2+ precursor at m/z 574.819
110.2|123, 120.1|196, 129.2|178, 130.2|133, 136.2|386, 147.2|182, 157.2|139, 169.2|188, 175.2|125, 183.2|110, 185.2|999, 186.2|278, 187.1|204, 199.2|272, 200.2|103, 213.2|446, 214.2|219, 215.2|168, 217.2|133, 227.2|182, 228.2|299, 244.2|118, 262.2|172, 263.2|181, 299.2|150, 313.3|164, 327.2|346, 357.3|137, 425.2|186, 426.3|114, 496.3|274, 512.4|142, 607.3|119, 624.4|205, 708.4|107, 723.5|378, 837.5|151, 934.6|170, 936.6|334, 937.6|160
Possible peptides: {"VLNVVQAYDK": "almost certain"}
Molecular formula: C52H85N13O16
Calculated monoisotopic mass: 1147.6237 Da
Cleavages seen: 8 of 9
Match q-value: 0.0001
Measured neutral mass: 1147.623 Da
Order not shown by the fragments: V1-L2
Peaks accounted for: a2 185.2 | b2 213.2 | immonium Y 136.2 | y6 723.5 | b3 327.2 | y8 936.6 | y4 496.3 | y5 624.4 | y3 425.2 | y1 147.2 | y1-H2O 129.2 | y2 262.2 | y8 13C 937.6 | a3 299.2 | y5-NH3 607.3 | y2-H2O 244.2 | b4 426.3

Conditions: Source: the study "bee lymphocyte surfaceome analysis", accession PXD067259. The sample was obtained from Apis mellifera. The study maps the cell surface proteome (surfaceome) of honey bee hemocytes to catalogue proteins that mediate immune cell interactions. Hemocytes were shaved with trypsin to release surface peptides, which were analysed by shotgun proteomics alongside transcriptomics. Recorded for this sample: material: hemocytes; extract: cell-surface tryptic shaving peptides. The peptides result from digestion with trypsin. Instrument used: Orbitrap Exploris 240. Fragmentation used: HCD. Fragment masses are of low resolution, good to about 0.5 m/z.